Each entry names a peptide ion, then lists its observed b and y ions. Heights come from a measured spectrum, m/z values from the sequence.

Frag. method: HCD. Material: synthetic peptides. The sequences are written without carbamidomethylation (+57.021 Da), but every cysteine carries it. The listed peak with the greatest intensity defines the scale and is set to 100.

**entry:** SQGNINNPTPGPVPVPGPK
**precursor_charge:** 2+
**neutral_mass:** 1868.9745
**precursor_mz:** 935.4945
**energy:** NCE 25
m/e | abundance (%) | assignment
----- | ----- | -----
216.098 | 3 | b2
244.166 | 4 | y2
301.187 | 2 | y3
387.162 | 9 | b4
398.240 | 62 | y4
472.782 | 2 | y10++
500.246 | 14 | b5
571.832 | 3 | y12++
594.361 | 25 | y6
614.289 | 7 | b6
628.854 | 3 | y13++
728.332 | 21 | b7
790.482 | 4 | y8
799.438 | 2 | y16++
825.385 | 2 | b8
827.949 | 9 | y17++
847.504 | 3 | y9
926.433 | 9 | b9
944.556 | 73 | y10
1045.604 | 8 | y11
1142.657 | 100 | y12
1256.700 | 22 | y13
1276.628 | 7 | b13
1370.743 | 33 | y14
1472.749 | 17 | b15
1483.827 | 4 | y15
$$$$

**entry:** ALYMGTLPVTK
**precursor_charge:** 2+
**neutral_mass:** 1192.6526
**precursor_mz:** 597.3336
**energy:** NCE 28
m/e | abundance (%) | assignment
----- | ----- | -----
147.113 | 3 | y1
185.128 | 26 | b2
248.160 | 7 | y2
347.229 | 1 | y3
348.192 | 32 | b3
423.741 | 2 | y8++
444.282 | 43 | y4
479.232 | 1 | b4
505.273 | 6 | y9++
536.254 | 1 | b5
557.366 | 8 | y5
561.815 | 1 | y10++
637.301 | 1 | b6
658.413 | 10 | y6
715.435 | 100 | y7
750.385 | 1 | b7
846.475 | 58 | y8
1009.539 | 41 | y9
1122.623 | 1 | y10
$$$$

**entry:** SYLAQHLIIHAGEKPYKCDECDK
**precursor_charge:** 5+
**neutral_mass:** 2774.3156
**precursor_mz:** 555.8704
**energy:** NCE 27
m/e | abundance (%) | assignment
----- | ----- | -----
147.113 | 20 | y1
251.103 | 100 | b2
364.187 | 8 | b3
422.170 | 7 | y3
579.584 | 22 | y14+++
607.744 | 16 | y9++
654.973 | 20 | y16+++
692.668 | 22 | y17+++
738.354 | 88 | y18+++
764.824 | 23 | y12++
800.343 | 48 | y13++
804.719 | 23 | y20+++
868.872 | 15 | y14++
981.956 | 12 | y16++
$$$$

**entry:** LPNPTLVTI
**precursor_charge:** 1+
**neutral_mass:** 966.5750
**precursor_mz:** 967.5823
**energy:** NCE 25
m/e | abundance (%) | assignment
----- | ----- | -----
211.144 | 3 | b2
233.150 | 1 | y2
325.187 | 10 | b3
332.218 | 1 | y3
422.240 | 1 | b4
523.287 | 27 | b5
636.372 | 51 | b6
643.403 | 38 | y6
735.440 | 100 | b7
757.445 | 7 | y7
836.488 | 26 | b8
854.498 | 11 | y8
$$$$

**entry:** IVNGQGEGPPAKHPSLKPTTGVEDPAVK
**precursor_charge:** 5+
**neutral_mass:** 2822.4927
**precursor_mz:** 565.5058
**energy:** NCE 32
m/e | abundance (%) | assignment
----- | ----- | -----
147.113 | 16 | y1
159.113 | 1 | y3++
207.639 | 2 | y4++
213.160 | 30 | b2
246.181 | 13 | y2
317.218 | 4 | y3
327.203 | 5 | b3
384.224 | 2 | b4
414.271 | 100 | y4
458.243 | 1 | y9++
512.283 | 1 | b5
513.619 | 8 | y15+++
529.298 | 5 | y5
557.293 | 17 | y11++
559.305 | 5 | y16+++
569.304 | 3 | b6
621.340 | 7 | y12++
643.336 | 2 | b13++
658.034 | 11 | y19+++
690.385 | 14 | y20+++
698.347 | 3 | b7
709.392 | 21 | y21+++
721.398 | 5 | y14++
752.406 | 5 | y22+++
755.368 | 4 | b8
757.409 | 6 | y7
765.741 | 4 | b23+++
769.925 | 20 | y15++
771.413 | 27 | y23+++
814.430 | 16 | y8
833.106 | 6 | y25+++
836.434 | 4 | b25+++
838.454 | 5 | y16++
915.478 | 8 | y9
986.547 | 5 | y19++
1016.526 | 3 | y10
1113.579 | 20 | y11
$$$$

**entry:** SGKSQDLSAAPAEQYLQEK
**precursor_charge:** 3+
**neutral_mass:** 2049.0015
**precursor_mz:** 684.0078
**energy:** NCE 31
m/e | abundance (%) | assignment
----- | ----- | -----
137.081 | 1 | b3++
145.061 | 2 | b2
147.113 | 5 | y1
273.156 | 3 | b3
276.155 | 7 | y2
302.140 | 2 | b6++
358.682 | 5 | b7++
360.188 | 2 | b4
402.198 | 10 | b8++
404.214 | 11 | y3
437.717 | 11 | b9++
473.235 | 4 | b10++
488.246 | 3 | b5
504.753 | 1 | y8++
517.298 | 14 | y4
521.762 | 1 | b11++
553.280 | 100 | y9++
557.280 | 2 | b12++
588.798 | 10 | y10++
603.273 | 14 | b6
621.802 | 1 | b13++
680.361 | 17 | y5
685.831 | 1 | b14++
716.357 | 9 | b7
724.375 | 1 | y13++
767.363 | 2 | b15++
803.389 | 10 | b8
808.420 | 11 | y6
874.427 | 19 | b9
937.463 | 18 | y7
945.464 | 23 | b10
1008.500 | 16 | y8
1105.552 | 67 | y9
1113.553 | 1 | b12
1176.589 | 4 | y10
1242.596 | 1 | b13
1247.627 | 1 | y11
$$$$

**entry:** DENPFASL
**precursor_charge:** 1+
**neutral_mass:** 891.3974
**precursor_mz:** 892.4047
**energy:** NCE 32
m/e | abundance (%) | assignment
----- | ----- | -----
132.102 | 1 | y1
219.134 | 10 | y2
245.077 | 47 | b2
290.171 | 7 | y3
359.120 | 94 | b3
437.239 | 6 | y4
456.173 | 64 | b4
534.292 | 100 | y5
603.241 | 17 | b5
648.335 | 4 | y6
674.278 | 22 | b6
761.310 | 11 | b7
$$$$

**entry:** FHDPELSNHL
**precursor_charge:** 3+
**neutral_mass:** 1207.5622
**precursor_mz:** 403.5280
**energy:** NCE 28
m/e | abundance (%) | assignment
----- | ----- | -----
132.102 | 17 | y1
200.584 | 3 | b3++
235.622 | 5 | y4++
249.111 | 1 | b4++
269.161 | 50 | y2
285.135 | 48 | b2
292.164 | 5 | y5++
313.632 | 6 | b5++
383.204 | 16 | y3
400.162 | 100 | b3
470.236 | 92 | y4
497.214 | 26 | b4
583.320 | 42 | y5
626.257 | 64 | b5
739.341 | 2 | b6
$$$$

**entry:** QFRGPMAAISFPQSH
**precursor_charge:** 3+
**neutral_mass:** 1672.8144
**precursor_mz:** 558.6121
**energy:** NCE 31
m/e | abundance (%) | assignment
----- | ----- | -----
156.077 | 13 | y1
234.614 | 10 | y4++
243.109 | 31 | y2
245.132 | 1 | b4++
293.658 | 3 | b5++
308.148 | 5 | y5++
359.179 | 3 | b6++
371.167 | 6 | y3
394.697 | 20 | b7++
430.216 | 18 | b8++
432.235 | 2 | b3
468.220 | 100 | y4
615.289 | 20 | y5
702.321 | 54 | y6
717.350 | 10 | b6
788.387 | 27 | b7
815.405 | 14 | y7
859.424 | 72 | b8
886.442 | 7 | y8
972.508 | 5 | b9
1059.540 | 6 | b10
$$$$